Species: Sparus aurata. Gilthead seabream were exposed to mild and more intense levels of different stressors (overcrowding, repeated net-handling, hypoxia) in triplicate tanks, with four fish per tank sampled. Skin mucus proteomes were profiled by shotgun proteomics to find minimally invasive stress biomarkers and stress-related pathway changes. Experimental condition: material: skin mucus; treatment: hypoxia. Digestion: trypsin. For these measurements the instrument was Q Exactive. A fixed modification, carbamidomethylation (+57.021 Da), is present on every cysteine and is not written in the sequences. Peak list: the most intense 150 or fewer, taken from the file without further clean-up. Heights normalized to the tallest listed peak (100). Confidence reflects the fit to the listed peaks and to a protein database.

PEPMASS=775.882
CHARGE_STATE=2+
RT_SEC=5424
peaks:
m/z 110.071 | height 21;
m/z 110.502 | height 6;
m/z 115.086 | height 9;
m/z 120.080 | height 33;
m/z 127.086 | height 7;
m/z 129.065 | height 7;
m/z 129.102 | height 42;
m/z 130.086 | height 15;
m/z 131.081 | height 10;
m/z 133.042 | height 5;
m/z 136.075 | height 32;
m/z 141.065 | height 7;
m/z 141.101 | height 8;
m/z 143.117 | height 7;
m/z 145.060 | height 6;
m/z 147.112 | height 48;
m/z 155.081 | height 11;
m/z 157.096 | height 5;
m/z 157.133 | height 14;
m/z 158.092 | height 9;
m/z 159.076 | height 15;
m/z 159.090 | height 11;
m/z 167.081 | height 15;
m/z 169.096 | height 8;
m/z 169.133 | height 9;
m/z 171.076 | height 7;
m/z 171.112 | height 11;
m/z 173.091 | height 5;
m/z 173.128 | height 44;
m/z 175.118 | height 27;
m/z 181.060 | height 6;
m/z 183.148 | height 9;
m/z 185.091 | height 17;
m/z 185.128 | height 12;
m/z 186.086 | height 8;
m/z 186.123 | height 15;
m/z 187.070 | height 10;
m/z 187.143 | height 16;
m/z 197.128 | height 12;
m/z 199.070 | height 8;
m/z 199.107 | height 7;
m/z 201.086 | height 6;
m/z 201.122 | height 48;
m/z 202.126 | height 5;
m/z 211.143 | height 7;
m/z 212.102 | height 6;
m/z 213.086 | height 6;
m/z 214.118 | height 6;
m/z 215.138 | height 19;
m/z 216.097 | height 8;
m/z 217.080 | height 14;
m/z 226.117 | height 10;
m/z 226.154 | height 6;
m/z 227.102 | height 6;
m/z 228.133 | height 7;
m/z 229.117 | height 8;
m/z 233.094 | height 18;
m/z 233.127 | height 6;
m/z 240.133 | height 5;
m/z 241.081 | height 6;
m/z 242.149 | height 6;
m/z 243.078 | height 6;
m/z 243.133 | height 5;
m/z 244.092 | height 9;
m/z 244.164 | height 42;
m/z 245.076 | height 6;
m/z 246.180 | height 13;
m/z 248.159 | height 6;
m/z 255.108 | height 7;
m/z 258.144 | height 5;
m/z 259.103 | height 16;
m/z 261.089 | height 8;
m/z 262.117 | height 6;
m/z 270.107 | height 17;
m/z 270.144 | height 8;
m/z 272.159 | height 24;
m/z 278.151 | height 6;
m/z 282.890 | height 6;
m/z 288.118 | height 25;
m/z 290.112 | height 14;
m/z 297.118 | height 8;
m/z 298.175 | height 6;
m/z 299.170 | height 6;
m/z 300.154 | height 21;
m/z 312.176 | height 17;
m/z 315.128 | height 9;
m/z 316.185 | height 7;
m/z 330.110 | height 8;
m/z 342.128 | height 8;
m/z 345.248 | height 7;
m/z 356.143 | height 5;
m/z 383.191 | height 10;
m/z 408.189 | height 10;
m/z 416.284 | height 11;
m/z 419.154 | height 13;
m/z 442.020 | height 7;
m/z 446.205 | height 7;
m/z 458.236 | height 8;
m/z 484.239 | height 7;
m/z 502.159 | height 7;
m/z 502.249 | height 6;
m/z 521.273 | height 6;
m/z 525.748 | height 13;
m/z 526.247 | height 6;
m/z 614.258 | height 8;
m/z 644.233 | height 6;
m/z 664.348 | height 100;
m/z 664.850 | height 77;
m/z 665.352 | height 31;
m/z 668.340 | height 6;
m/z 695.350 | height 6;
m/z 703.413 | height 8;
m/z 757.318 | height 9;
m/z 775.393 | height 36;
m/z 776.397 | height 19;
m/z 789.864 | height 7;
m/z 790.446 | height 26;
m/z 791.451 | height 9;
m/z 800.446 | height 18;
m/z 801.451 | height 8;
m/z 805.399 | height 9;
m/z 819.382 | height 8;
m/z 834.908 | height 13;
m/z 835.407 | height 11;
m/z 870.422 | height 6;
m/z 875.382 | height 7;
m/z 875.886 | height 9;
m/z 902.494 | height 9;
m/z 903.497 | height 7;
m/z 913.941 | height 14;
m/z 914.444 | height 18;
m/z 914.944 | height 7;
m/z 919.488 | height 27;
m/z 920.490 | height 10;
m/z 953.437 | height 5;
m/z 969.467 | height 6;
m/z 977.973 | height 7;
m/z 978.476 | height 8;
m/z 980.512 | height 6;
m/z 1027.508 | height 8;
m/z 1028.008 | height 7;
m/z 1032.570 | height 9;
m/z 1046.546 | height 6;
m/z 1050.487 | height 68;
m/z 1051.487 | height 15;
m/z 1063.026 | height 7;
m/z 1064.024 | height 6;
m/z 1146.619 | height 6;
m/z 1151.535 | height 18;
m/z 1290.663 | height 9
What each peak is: 147.11 y1+ +K | 246.18 y2+ +V | 345.25 y3+ +V | 416.28 y4+ +A | 703.41 y7+ +GMV | 790.45 y8+ +S | 919.49 y9+ +E | 1032.57 y10+ +L | 1146.62 y11+ +N | 1290.66 y13+ +SG | 261.09 b2+ +EM | 129.10 y1-H2O+ | 130.09 y1-NH3+ | 243.08 b2-H2O+ | 330.11 b3-H2O+ | 502.16 b5-NH3+ | 614.26 b6-H2O+ | 233.09 a2+ | 791.45 y8+ iso1 | 920.49 y9+ iso1
Top candidate: EMSGNLESGMVAVVK
Certainty: 99%
Mods: none
Explained intensity: 15%
Backbone bonds with an ion: 10 of 14
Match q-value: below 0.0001
Protein match: Annexin (LOC115571266, A0A671XDR7)
Location: 423-437
Measured neutral mass: 1549.749 Da